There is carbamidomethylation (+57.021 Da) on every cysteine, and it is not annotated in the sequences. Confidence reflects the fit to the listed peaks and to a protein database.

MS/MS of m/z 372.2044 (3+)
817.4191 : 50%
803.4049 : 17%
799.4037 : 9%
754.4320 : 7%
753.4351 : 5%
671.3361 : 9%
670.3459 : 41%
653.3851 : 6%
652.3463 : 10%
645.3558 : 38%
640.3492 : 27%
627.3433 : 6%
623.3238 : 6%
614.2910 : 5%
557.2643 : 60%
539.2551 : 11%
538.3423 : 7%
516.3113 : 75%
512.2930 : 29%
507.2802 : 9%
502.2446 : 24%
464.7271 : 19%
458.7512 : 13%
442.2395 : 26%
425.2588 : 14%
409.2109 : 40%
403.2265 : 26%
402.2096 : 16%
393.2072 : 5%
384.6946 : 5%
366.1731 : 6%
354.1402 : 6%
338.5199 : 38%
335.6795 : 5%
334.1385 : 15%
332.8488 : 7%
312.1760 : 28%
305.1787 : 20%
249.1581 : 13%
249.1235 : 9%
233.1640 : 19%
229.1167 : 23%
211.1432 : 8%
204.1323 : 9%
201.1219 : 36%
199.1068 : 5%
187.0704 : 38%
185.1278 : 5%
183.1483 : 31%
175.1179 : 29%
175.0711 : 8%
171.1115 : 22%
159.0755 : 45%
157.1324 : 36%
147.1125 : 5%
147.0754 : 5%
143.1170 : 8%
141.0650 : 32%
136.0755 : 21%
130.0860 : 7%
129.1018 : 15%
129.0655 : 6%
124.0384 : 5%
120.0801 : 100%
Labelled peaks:
imm Y	136.0755
a_2	171.1115
y_1	175.1179
b_2	199.1068
y_2	312.1760
y_8 3+	338.5199
y_6-H2O 2+	393.2072
y_6 2+	402.2096
y_3	425.2588
y_7 2+	458.7512
y_8 2+	507.2802
y_4	512.2930
y_5-NH3	623.3238
y_5	640.3492
y_6	803.4049
Best candidate: TPLYQSLHR (firm)
Mods: none; Molecular formula: C50H79N15O14; Monoisotopic mass: 1113.5931 Da; Intensity explained: 22%; Bonds covered: 8 of 8; Protein's organism: Caenorhabditis elegans; Measured neutral mass: 1113.591 Da

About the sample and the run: The sample was prepared from Caenorhabditis elegans. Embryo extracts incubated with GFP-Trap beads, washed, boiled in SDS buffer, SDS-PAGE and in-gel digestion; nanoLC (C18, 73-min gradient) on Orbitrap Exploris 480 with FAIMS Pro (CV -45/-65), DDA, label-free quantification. The digesting enzyme was trypsin. Instrument: Orbitrap Exploris 480; fragmentation: HCD.